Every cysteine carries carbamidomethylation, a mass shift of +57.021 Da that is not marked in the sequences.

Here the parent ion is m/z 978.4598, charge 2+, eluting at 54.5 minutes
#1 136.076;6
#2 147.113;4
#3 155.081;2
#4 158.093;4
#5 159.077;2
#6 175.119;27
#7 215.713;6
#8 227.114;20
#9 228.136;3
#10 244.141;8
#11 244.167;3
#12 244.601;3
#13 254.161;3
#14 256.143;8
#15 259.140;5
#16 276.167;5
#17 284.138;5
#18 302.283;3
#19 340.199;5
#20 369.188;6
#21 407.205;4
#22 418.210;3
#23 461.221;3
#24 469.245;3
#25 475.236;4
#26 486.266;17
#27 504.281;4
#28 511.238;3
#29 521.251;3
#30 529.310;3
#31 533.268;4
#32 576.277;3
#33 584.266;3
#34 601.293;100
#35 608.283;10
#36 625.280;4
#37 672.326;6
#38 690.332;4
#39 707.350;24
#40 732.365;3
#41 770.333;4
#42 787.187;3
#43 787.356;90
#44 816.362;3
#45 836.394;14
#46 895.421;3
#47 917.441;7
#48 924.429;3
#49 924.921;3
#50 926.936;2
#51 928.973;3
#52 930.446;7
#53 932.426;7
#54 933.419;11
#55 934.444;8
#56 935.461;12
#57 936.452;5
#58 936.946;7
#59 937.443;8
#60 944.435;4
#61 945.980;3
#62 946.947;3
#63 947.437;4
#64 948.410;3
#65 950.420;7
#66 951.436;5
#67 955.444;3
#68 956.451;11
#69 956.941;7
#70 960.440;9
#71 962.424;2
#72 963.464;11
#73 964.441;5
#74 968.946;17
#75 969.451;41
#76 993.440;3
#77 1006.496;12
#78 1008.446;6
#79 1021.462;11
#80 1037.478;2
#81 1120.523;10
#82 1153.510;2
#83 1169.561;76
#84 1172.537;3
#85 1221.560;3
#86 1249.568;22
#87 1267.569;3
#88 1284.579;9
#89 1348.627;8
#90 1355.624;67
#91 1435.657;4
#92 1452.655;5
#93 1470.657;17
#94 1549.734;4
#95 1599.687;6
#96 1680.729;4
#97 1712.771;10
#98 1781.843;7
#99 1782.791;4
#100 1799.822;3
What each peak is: Imm-Y = 136.08; y1-NH3 = 158.09; y1 = 175.12; b2-NH3 = 227.11; b2 = 244.14; y2-NH3 = 259.14; y2 = 276.17; b3-NH3 = 340.20; y3 = 407.21; b4-NH3 = 469.25; b4 = 486.27; b9^2+ = 511.24; y4 = 521.25; y10-H2O^2+ = 576.28; b5-NH3 = 584.27; b5 = 601.29; y5 = 608.28; b11^2+ = 625.28; b6 = 672.33; y6-NH3 = 690.33; y6 = 707.35; b7-NH3 = 770.33; b7 = 787.36; y7 = 836.39; y8-H2O = 917.44; y8 = 935.46; b8 = 950.42; prec-H2O^2+ = 969.45; y9 = 1006.50; b9 = 1021.46; b10 = 1120.52; y10 = 1169.56; b11 = 1249.57; y11-NH3 = 1267.57; y11 = 1284.58; b12 = 1348.63; y12 = 1355.62; b13 = 1435.66; y13-H2O = 1452.66; y13 = 1470.66; b14 = 1549.73; y14 = 1599.69; b15 = 1680.73; y15 = 1712.77
Plausible peptides:
  SRIEDADYAVEVSNMTR (0.99)
Mods: none
Chemical formula: C80H130N24O31S
Theoretical neutral mass: 1954.9055 Da
Mass error: -0.2 ppm
Bond coverage: 15 of 16
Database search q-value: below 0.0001
Measured neutral mass: 1954.905 Da
Residues whose order the peaks leave open: S1-R2

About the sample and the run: Enzyme used for proteolysis: trypsin. The fragmentation method was HCD, and the measurements were made on Q Exactive HF-X.